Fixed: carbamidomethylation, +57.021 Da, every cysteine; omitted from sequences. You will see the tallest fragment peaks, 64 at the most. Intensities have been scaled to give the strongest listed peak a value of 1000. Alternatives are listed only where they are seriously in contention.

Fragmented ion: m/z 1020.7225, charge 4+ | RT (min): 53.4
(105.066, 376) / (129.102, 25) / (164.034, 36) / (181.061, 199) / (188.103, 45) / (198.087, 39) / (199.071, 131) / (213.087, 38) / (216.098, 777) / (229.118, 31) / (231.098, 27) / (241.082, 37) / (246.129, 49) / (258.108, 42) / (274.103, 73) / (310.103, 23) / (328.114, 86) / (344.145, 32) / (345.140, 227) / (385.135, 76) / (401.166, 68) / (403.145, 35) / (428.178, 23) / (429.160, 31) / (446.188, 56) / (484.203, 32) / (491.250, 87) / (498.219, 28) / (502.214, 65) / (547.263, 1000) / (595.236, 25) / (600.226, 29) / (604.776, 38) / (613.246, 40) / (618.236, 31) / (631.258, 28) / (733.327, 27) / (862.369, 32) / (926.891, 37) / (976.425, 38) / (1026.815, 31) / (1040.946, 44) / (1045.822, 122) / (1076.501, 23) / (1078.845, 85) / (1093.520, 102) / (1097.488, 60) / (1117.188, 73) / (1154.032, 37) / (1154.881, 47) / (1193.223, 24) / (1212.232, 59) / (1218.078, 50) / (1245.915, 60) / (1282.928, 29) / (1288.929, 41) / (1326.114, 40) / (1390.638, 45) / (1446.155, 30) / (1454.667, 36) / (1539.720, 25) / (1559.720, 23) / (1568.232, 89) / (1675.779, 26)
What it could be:
* SQETGDLDVGGLQETDKIIEVEEEQEDPYLNDRCR [0.99]
Modifications: only the fixed ones
Error: +1.5 ppm
Cleavages seen: 23 of 34
From protein: Fibulin-1 (FBLN1, P23142)
Species: Homo sapiens
Peaks accounted for: y3 = 491.250; y3(2+) = 246.129; y8 = 1093.520; y8(2+) = 547.263; y9(2+) = 604.776; y11(2+) = 733.327; y13(2+) = 862.369; y14(2+) = 926.891; y15(2+) = 976.425; y16(2+) = 1040.946; y17(2+) = 1097.488; y18(2+) = 1154.032; y19(2+) = 1218.078; y21(2+) = 1326.114; y22(2+) = 1390.638; y23(2+) = 1454.667; y25(2+) = 1539.720; y25(3+) = 1026.815; y26(2+) = 1568.232; y26(3+) = 1045.822; y27(3+) = 1078.845; y28(3+) = 1117.188; y29(3+) = 1154.881; y30(3+) = 1193.223; y31(3+) = 1212.232; y32(3+) = 1245.915; y33(3+) = 1288.929; b2 = 216.098; b3 = 345.140; b4 = 446.188; b6 = 618.236; y8-17 = 1076.501; y23-17(2+) = 1446.155; y26-17(2+) = 1559.720; b2-18 = 198.087; b2-17 = 199.071; b3-17 = 328.114; b4-18 = 428.178; b4-17 = 429.160; b6-18 = 600.226; a2 = 188.103; internal DP = 213.087; internal DL = 229.118; internal ET = 231.098; internal QE = 258.108; internal TGD = 274.103; internal DLD = 344.145; internal GDLD = 401.166; internal ETGD = 403.145

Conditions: Source organism: Homo sapiens. Recorded for this sample: material: right atrium biopsy; clinical group: mitral valve regurgitation; fraction: 1. The proteins had been digested by trypsin. The mass spectrometer used was Q Exactive, with HCD as the fragmentation method.